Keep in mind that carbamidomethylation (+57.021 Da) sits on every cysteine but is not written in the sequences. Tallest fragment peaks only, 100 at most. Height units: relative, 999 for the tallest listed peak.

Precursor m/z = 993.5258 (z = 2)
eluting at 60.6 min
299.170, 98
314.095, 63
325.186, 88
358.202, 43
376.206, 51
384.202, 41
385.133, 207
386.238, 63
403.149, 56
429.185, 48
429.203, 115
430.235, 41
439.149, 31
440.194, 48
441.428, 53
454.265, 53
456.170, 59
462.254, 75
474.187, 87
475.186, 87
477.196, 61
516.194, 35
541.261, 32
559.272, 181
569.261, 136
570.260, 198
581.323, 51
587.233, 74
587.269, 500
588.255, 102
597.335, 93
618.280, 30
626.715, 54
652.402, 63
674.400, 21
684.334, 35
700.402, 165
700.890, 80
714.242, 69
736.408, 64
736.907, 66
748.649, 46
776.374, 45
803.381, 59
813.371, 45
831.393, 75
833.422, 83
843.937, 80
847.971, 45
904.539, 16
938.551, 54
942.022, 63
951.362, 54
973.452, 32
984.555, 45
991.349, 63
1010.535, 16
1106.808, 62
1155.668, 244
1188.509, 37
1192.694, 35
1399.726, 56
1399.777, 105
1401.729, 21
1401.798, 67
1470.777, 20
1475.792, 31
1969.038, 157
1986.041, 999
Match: IADESAPFPGVVEVLSDLK
Estimated confidence: 90%
Other candidates: none in contention
Calculated monoisotopic mass: 1985.0357 Da
Mass error: +0.7 ppm
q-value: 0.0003
Protein's organism: Caulobacter vibrioides
Neutral mass: 1985.037 Da
Order not shown by the fragments: I1-D3, S5-A6, P7-F8, P9-E13, V14-L15, S16-K19
Annotated peaks: 462.254 = y4, 674.400 = y6, 1155.668 = y11, 1399.777 = y13, 700.402 = y13^2+, 843.937 = y16^2+, 429.203 = b4, 587.269 = b6, 831.393 = b8, 358.202 = y3-17, 984.555 = y9-17, 569.261 = b6-18, 813.371 = b8-18, 559.272 = a6, 1986.041 = prec, 403.149 = internal ADES

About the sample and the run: Taxon: Caulobacter vibrioides NA1000. Experimental condition: strain: NA1000; medium: PYE. Proteins were proteolysed with trypsin. Note that the instrument was timsTOF Pro.